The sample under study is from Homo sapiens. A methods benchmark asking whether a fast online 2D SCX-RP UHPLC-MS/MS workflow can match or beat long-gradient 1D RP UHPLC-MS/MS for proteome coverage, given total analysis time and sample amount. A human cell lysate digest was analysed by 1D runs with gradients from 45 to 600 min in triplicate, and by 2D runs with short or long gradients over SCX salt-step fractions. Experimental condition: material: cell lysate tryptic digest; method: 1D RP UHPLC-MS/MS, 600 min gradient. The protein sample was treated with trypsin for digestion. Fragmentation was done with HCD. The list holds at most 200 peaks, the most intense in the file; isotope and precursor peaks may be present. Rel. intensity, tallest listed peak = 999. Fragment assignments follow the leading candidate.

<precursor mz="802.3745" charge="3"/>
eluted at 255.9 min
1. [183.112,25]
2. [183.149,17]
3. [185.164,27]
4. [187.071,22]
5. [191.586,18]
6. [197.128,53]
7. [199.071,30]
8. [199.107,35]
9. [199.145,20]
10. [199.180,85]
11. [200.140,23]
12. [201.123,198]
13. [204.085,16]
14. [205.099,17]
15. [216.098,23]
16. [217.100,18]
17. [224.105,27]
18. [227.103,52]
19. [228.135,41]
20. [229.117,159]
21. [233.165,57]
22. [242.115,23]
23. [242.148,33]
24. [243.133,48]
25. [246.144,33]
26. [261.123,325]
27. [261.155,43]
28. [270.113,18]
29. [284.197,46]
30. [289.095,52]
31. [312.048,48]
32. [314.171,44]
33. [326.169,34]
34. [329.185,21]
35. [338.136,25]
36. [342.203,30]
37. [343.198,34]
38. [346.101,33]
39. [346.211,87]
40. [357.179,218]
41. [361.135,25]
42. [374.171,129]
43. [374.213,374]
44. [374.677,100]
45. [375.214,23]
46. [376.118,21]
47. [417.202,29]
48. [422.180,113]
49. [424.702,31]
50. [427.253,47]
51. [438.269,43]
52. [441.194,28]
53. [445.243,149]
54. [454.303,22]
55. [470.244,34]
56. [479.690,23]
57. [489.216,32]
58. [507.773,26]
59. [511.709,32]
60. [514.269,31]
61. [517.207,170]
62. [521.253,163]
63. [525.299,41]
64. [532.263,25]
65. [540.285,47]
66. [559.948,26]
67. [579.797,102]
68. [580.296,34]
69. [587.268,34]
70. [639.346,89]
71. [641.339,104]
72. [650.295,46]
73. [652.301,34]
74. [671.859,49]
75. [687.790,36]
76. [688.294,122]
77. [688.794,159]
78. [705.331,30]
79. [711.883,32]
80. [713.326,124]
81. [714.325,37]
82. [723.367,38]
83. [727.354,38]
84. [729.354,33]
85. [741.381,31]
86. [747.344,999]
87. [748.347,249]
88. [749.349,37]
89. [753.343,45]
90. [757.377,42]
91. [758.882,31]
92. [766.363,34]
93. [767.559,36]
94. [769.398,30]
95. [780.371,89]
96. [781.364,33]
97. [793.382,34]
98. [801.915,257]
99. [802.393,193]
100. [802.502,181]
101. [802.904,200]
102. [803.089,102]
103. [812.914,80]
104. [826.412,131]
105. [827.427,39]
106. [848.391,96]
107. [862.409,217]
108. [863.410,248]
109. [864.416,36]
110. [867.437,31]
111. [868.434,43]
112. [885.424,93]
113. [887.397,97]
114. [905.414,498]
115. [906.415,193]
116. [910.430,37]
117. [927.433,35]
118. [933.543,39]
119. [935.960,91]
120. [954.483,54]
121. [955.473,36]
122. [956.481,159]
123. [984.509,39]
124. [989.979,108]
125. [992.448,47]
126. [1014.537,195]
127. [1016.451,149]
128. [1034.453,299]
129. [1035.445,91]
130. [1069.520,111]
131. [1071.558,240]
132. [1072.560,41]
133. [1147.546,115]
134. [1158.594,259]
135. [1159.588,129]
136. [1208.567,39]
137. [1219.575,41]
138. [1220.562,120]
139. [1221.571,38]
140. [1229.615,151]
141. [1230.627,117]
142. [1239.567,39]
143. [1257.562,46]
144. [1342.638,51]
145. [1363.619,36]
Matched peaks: y_6+ at 747.344 | y_8+ at 905.414 | y_4++ at 261.123 | y_9+ at 1034.453 | y_6+ isotope at 748.347 | b_3+ at 357.179 | a_2+ at 201.123 | y_8+ isotope at 906.415 | b_4+ at 517.207 | y_4+ at 521.253 | b_2+ at 229.117 | y_9-H2O+ at 1016.451 | b_7+ at 826.412 | y_6++ at 374.171 | b_6+ at 713.326 | y_10+ at 1147.546 | y_3+ at 422.180 | y_6++ isotope at 374.677 | y_8-H2O+ at 887.397 | y_7+ at 848.391 | y_17-NH3++ at 935.960 | b_8+ at 954.483 | int. PV at 197.128 | int. PE at 227.103 | int. QC[Carbamidomethyl] at 289.095 | int. EL at 243.133 | b_11+ at 1257.562 | y_5+ at 650.295 | int. PVLQ at 438.269 | int. PVLQS at 525.299 | b_11-H2O+ at 1239.567 | b_6+ isotope at 714.325 | y_6+ 2nd isotope at 749.349 | y_12+ at 1363.619 | int. TP at 199.107 | int. C[Carbamidomethyl]PVL at 470.244 | int. PEV at 326.169 | int. LQ at 242.148 | a_4+ at 489.216 | y_7++ at 424.702 | int. QS at 216.098 | int. EG at 187.071 | a_3+ at 329.185
Peptide: DLQC[Carbamidomethyl]PVLQSSELEGTPEVSC[Carbamidomethyl]R at M+1 (90%)
PTMs: carbamidomethylation on C4 and carbamidomethylation on C20 | Elemental formula: C98H162N28O38S2 | Monoisotopic mass: 2403.1046 Da | Share of listed intensity explained: 44% | Bond coverage: 15 of 20 | Organism: Homo sapiens | Observed mass: 2404.102 Da (M+1 peak) | Stretches of unproven order: D1-L2, P5-V6, S10-E11, S19-R21